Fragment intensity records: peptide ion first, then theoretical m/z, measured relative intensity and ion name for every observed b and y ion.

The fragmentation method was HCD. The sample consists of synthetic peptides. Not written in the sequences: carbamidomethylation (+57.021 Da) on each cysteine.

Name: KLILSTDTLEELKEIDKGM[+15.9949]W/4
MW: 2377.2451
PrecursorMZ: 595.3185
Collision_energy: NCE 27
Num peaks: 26
205.10 61 y1
242.19 5 b2
355.27 16 b3
409.15 2 y3
436.76 9 b8^2
468.35 21 b4
502.92 9 y12^3
511.75 5 y8^2
536.60 6 y13^3
537.25 3 y4
555.39 13 b5
568.29 14 y9^2
632.82 22 y10^2
652.28 11 y5
656.43 8 b6
697.34 100 y11^2
725.39 7 b19^3
753.88 40 y12^2
765.36 5 y6
771.46 19 b7
804.40 37 y13^2
807.45 5 b14^2
861.92 27 y14^2
872.51 25 b8
894.40 7 y7
912.44 7 y15^2

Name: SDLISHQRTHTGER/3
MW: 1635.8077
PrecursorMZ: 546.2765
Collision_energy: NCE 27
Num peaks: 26
175.12 3 y1
203.07 8 b2
300.15 1 y5^2
316.15 24 b3
350.67 1 y6^2
361.18 1 y3
428.72 4 y7^2
429.23 4 b4
462.23 3 y4
469.25 2 b8^2
492.75 12 y8^2
516.27 2 b5
519.77 1 b9^2
561.28 22 y9^2
588.30 2 b10^2
599.29 1 y5
604.80 100 y10^2
638.82 1 b11^2
653.33 3 b6
661.34 50 y11^2
667.33 1 b12^2
700.34 1 y6
717.88 24 y12^2
731.86 3 b13^2
775.40 4 y13^2
781.38 1 b7

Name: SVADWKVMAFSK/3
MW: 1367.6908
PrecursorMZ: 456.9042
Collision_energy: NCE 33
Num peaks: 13
147.11 74 y1
187.11 53 b2
234.14 64 y2
381.21 30 y3
405.73 12 y7^2
452.25 30 y4
498.77 38 y8^2
556.28 23 y9^2
583.29 63 y5
591.80 44 y10^2
682.36 100 y6
810.45 62 y7
996.53 15 y8

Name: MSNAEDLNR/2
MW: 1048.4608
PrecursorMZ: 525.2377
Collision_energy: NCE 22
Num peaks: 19
175.12 8 y1
219.08 77 b2
289.16 18 y2
323.66 1 y5^2
333.12 32 b3
359.18 2 y6^2
402.25 20 y3
404.16 49 b4
416.20 55 y7^2
459.72 33 y8^2
517.27 48 y4
533.20 15 b5
646.32 100 y5
648.23 6 b6
717.35 61 y6
761.31 2 b7
831.40 94 y7
875.36 1 b8
918.43 71 y8

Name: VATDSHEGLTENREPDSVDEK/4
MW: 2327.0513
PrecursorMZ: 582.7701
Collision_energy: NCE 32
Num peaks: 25
147.11 36 y1
171.11 6 b2
272.16 5 b3
276.16 100 y2
391.18 21 y3
395.18 3 y7^2
399.17 2 b8^2
490.25 3 y4
577.28 30 y5
594.78 25 y10^2
618.95 29 y16^3
647.96 55 y17^3
659.30 5 y11^2
686.31 35 y18^3
692.31 5 y6
709.82 16 y12^2
719.99 3 y19^3
743.67 17 y20^3
766.37 7 y13^2
789.36 13 y7
794.88 49 y14^2
859.40 40 y15^2
918.41 11 y8
971.44 5 y17^2
1028.96 3 y18^2

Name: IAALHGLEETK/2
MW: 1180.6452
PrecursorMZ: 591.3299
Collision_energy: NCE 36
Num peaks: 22
147.11 35 y1
185.13 100 b2
248.16 73 y2
256.17 92 b3
369.25 3 b4
377.20 10 y3
407.21 81 y7^2
463.75 17 y8^2
499.27 18 y9^2
506.25 12 y4
506.31 11 b5
534.79 31 y10^2
563.33 18 b6
619.33 13 y5
676.35 94 y6
805.46 12 b8
813.41 83 y7
926.49 16 y8
934.50 11 b9
997.53 21 y9
1035.55 2 b10
1068.57 12 y10

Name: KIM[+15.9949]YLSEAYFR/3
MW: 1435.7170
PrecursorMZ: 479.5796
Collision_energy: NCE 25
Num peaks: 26
161.60 1 y2^2
175.12 11 y1
195.11 1 b3^2
242.19 1 b2
243.13 13 y3^2
278.65 11 y4^2
322.19 43 y2
333.19 7 b5^2
343.17 1 y5^2
376.70 19 b6^2
386.68 10 y6^2
389.22 12 b3
441.23 3 b7^2
443.23 1 y7^2
476.74 2 b8^2
485.25 87 y3
524.76 1 y8^2
552.29 70 b4
556.29 100 y4
665.37 38 b5
685.33 36 y5
752.40 15 b6
772.36 42 y6
881.44 23 b7
885.45 1 y7
952.48 6 b8

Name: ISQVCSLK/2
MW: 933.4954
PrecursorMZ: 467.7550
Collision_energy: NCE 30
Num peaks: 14
147.11 4 y1
201.12 15 b2
260.20 2 y2
329.18 2 b3
347.23 10 y3
367.70 1 y6^2
411.21 3 y7^2
428.25 1 b4
507.26 22 y4
588.28 1 b5
606.33 30 y5
675.31 1 b6
734.39 33 y6
821.42 100 y7

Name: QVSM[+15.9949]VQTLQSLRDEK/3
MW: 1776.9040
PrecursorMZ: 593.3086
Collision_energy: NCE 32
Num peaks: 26
147.11 30 y1
228.13 36 b2
276.16 71 y2
315.17 3 b3
374.20 7 y6^2
391.18 7 y3
438.23 14 y7^2
462.20 8 b4
494.77 13 y8^2
545.30 35 y9^2
547.28 15 y4
561.27 8 b5
609.33 66 y10^2
658.86 100 y11^2
660.37 16 y5
732.38 22 y12^2
747.40 73 y6
751.89 3 b13^2
775.90 93 y13^2
816.41 9 b14^2
825.43 10 y14^2
875.46 89 y7
988.54 31 y8
1089.59 42 y9
1217.65 11 y10
1316.72 6 y11

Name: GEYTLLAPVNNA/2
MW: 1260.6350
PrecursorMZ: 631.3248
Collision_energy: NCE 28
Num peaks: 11
187.07 13 b2
204.10 8 y2
318.14 16 y3
350.13 7 b3
451.18 9 b4
514.26 100 y5
564.27 13 b5
585.30 69 y6
677.35 11 b6
698.38 9 y7
748.39 13 b7

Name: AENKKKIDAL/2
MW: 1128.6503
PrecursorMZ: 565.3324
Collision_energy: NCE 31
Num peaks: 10
132.10 20 y1
201.09 42 b2
203.14 22 y2
315.13 23 b3
464.27 41 b8^2
465.29 61 y8^2
499.79 100 b9^2
529.81 40 y9^2
559.34 29 y5
687.44 51 y6

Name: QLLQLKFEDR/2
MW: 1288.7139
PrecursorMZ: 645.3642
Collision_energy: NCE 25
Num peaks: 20
175.12 59 y1
242.15 74 b2
290.15 75 y2
355.23 52 b3
419.19 19 y3
468.25 15 y7^2
483.29 22 b4
524.79 100 y8^2
566.26 71 y4
581.33 33 y9^2
596.38 19 b5
694.35 79 y5
724.47 6 b6
807.44 62 y6
871.54 4 b7
935.49 62 y7
1000.58 23 b8
1048.58 66 y8
1115.61 21 b9
1161.66 2 y9